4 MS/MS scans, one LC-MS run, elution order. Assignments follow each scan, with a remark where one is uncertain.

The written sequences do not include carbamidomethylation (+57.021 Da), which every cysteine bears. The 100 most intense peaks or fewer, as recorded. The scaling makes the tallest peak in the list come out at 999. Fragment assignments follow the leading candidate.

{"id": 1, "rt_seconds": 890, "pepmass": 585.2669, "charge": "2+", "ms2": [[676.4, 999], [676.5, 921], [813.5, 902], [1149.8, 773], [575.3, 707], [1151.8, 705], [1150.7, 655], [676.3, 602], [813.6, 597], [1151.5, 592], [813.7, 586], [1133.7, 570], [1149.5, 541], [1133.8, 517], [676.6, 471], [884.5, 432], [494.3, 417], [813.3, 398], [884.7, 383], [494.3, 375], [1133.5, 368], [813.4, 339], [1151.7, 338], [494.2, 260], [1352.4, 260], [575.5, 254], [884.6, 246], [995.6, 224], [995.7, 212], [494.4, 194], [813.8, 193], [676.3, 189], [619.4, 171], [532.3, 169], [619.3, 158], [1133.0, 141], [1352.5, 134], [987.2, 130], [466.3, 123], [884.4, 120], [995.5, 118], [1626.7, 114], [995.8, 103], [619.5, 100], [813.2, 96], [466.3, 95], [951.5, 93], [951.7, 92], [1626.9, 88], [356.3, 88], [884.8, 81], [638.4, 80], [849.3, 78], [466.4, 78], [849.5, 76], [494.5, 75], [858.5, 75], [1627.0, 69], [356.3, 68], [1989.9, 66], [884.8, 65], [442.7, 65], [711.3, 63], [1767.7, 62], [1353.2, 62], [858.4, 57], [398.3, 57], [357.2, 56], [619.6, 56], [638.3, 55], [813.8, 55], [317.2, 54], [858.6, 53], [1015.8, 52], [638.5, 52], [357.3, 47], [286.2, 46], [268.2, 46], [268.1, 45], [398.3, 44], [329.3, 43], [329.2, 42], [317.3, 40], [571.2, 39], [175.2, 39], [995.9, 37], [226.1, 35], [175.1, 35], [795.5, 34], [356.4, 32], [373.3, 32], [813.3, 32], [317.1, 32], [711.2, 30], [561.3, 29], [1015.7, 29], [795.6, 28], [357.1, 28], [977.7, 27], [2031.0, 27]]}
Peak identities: 175.2 (y1), 268.2 (b3-H2O), 286.2 (b3), 329.3 (a4), 466.3 (a5), 494.3 (b5), 532.3 (y4), 619.4 (y5), 638.4 (b7), 676.4 (y6), 795.5 (y7-H2O), 813.5 (y7), 858.5 (b9), 884.5 (y8), 977.7 (b10-H2O), 995.6 (b10), 1015.7 (y9)
Best hit: GPMAHGSGYHR
Match probability: 90%

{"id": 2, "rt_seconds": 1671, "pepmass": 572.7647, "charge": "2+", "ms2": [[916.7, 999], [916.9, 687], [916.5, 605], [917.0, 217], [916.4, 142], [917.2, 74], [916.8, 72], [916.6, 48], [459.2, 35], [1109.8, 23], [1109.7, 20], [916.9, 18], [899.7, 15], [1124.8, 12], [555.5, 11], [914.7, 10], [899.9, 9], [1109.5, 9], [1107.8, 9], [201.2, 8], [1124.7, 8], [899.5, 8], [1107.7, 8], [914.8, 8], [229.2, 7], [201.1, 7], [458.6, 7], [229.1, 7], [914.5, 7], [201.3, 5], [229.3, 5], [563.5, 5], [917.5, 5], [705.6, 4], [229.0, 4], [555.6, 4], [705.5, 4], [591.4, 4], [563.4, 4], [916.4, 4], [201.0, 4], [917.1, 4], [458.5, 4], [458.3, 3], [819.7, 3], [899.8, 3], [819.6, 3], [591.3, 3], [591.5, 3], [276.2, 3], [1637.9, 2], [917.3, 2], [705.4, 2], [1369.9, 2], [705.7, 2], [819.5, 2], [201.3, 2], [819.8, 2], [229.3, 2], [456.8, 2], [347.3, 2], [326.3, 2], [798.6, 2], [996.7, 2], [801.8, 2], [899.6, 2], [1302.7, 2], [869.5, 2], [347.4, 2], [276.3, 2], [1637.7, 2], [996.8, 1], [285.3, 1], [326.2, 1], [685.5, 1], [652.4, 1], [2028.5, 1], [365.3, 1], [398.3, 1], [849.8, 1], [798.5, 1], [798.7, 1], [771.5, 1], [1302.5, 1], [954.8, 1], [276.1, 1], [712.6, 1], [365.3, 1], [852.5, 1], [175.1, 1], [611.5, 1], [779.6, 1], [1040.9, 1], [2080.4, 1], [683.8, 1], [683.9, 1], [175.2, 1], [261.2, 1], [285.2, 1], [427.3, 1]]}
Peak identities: 459.2 (y8^2), 916.7 (y8)
Best hit: DIPNNDEATR
Match probability: 60%

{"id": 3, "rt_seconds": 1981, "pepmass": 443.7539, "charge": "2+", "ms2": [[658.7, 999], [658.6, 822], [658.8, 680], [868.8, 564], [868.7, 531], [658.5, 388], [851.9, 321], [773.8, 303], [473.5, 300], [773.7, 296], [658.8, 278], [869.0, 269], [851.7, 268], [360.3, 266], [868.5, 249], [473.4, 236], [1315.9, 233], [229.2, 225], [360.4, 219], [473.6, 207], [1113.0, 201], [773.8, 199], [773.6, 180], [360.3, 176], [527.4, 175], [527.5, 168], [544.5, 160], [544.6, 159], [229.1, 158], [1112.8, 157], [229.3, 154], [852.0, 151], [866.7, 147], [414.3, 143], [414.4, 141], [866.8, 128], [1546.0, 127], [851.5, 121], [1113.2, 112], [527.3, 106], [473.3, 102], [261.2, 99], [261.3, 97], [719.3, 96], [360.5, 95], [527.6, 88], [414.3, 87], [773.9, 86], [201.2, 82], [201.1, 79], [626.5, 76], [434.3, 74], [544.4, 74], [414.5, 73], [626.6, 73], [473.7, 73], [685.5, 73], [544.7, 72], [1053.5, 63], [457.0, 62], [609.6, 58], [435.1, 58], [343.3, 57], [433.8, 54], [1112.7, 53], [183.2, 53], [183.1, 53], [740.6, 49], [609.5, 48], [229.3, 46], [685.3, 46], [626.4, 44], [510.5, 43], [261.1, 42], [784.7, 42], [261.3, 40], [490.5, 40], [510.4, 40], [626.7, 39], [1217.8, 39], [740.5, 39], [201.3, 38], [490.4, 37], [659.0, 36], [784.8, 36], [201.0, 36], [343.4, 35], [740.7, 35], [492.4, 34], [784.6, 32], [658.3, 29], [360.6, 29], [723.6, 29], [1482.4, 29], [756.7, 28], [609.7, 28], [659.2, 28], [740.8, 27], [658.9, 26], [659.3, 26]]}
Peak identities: 201.2 (a2), 229.2 (b2), 261.2 (y2), 360.3 (y3), 414.3 (b4), 473.5 (y4), 510.5 (b5-NH3), 527.4 (b5), 544.5 (y5), 609.6 (b6-NH3), 626.5 (b6), 658.7 (y6), 723.6 (b7-NH3), 740.6 (b7), 756.7 (y7-NH3), 773.8 (y7)
Best hit: IDNAIVNK
Match probability: 90%

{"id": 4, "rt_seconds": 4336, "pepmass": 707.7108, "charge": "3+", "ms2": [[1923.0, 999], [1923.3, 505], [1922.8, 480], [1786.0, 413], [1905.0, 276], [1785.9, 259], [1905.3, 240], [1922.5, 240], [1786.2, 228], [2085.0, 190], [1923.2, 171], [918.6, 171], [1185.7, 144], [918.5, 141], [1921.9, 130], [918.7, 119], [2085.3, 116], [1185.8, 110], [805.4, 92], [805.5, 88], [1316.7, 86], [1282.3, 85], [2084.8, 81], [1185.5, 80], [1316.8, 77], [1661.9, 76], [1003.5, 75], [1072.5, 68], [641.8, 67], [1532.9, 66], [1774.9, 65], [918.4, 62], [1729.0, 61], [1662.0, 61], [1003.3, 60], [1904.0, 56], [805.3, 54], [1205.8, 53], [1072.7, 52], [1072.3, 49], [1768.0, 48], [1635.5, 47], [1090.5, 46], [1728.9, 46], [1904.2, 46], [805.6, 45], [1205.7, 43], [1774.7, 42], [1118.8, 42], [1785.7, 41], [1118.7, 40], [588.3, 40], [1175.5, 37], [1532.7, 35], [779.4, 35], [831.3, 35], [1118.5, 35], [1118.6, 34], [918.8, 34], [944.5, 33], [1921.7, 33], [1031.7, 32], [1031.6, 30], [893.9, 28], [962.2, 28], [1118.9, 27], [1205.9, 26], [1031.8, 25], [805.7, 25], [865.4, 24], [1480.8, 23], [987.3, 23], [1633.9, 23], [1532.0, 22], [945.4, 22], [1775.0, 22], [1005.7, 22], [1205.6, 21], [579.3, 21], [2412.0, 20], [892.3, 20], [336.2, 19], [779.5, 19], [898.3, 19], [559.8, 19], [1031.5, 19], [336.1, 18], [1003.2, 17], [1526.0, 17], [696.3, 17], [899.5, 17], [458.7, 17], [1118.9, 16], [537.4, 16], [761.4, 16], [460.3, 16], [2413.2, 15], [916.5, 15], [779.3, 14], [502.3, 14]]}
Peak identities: 579.3 (b6), 779.4 (b8), 805.4 (y7), 831.3 (b16^2), 916.5 (b9), 918.6 (y8), 944.5 (b18^2), 962.2 (y18^2), 1003.5 (b10), 1031.7 (y9), 1072.5 (b11-H2O), 1090.5 (b11), 1118.8 (y10), 1185.7 (b12-H2O), 1205.8 (y11), 1316.7 (b13), 1532.9 (b15), 1661.9 (b16), 1729.0 (y16), 1768.0 (y17-H2O), 1774.9 (b17), 1786.0 (y17), 1905.0 (y18-H2O), 1923.0 (y18)
Best hit: VVHGGEISHSSIITDEILSK
Match probability: 99%

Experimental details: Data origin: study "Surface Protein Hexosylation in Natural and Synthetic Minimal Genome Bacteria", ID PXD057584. Organisms in this study: Mycoplasmoides genitalium G37 and Mycoplasma mycoides subsp. capri str. GM12. Digestion was done with trypsin. Source instrument: LTQ Orbitrap Velos Pro. Fragments were measured at unit resolution, so match them within 0.5 m/z.